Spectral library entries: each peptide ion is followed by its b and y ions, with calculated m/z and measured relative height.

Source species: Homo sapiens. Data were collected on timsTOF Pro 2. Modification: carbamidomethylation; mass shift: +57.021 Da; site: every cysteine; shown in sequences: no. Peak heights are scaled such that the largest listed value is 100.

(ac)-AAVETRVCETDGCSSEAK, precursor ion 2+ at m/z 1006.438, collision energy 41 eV
413.2031 40 "b4"
514.2507 32 "b5"
521.2566 41 "y5"
670.3519 15 "b6"
738.3087 100 "y7"
769.4203 47 "b7"
853.3356 29 "y8"
929.4509 28 "b8"
954.3833 14 "y9"
1058.4935 56 "b9"
1159.5413 5 "b10"
1274.5681 26 "b11"

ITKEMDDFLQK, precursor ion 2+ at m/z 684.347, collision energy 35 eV
215.1390 60 "b2"
275.1714 73 "y2"
343.2340 89 "b3"
472.2766 73 "b4"
535.3239 41 "y4"
718.3440 100 "b6"
765.3777 74 "y6"
833.3710 37 "b7"
896.4182 54 "y7"
1025.4608 75 "y8"
1093.5234 7 "b9"
1153.5558 29 "y9"
1254.6035 28 "y10"

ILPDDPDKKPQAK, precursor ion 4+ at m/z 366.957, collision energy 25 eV
443.2613 96 "y4"
456.2691 70 "y8^2+"
513.7825 100 "y9^2+"
571.2960 84 "y10^2+"
571.3562 82 "y5"
766.3618 70 "b7"
814.4781 41 "y7"
911.5309 55 "y8"

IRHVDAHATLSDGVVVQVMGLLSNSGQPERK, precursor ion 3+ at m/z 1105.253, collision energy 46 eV
529.3093 70 "y4"
621.3467 97 "b5"
643.3466 64 "y12^2+"
692.3839 37 "b6"
736.8839 9 "b14^2+"
829.4427 31 "b7"
835.9523 100 "b16^2+"
899.9816 98 "b17^2+"
915.4643 45 "y8"
999.5437 97 "y19^2+"
1100.0887 83 "b21^2+"
1100.5731 80 "y21^2+"
1115.5803 22 "y10"
1416.7263 70 "y13"

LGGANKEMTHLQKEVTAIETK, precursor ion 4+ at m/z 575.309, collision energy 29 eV
248.1605 68 "y2"
520.2531 68 "b10^2+"
561.3243 41 "y5"
576.7952 5 "b11^2+"
630.3639 68 "y11^2+"
662.3719 97 "y6"
670.3519 19 "b7"
761.4404 100 "y7"
801.3923 41 "b8"
814.9374 40 "y14^2+"
818.9274 52 "b15^2+"
890.4829 51 "y8"
904.9698 53 "b17^2+"
961.5118 56 "b18^2+"
1018.5779 44 "y9"
1039.4989 43 "b10"
1064.5570 15 "y19^2+"
1146.6365 7 "y10"

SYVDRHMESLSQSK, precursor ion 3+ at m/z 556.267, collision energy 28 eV
234.1448 30 "y2"
350.1711 44 "b3"
362.2034 42 "y3"
379.6826 45 "b6^2+"
445.2029 42 "b7^2+"
449.2354 14 "y4"
455.2209 30 "y8^2+"
509.7242 53 "b8^2+"
553.2402 27 "b9^2+"
562.3195 20 "y5"
601.8010 40 "y10^2+"
621.2991 65 "b5"
649.3515 35 "y6"
653.2982 23 "b11^2+"
659.3145 73 "y11^2+"
708.8486 100 "y12^2+"
758.3580 30 "b6"
760.8436 41 "b13^2+"
778.3941 25 "y7"
889.3985 33 "b7"
909.4346 40 "y8"
1018.4411 23 "b8"
1105.4731 34 "b9"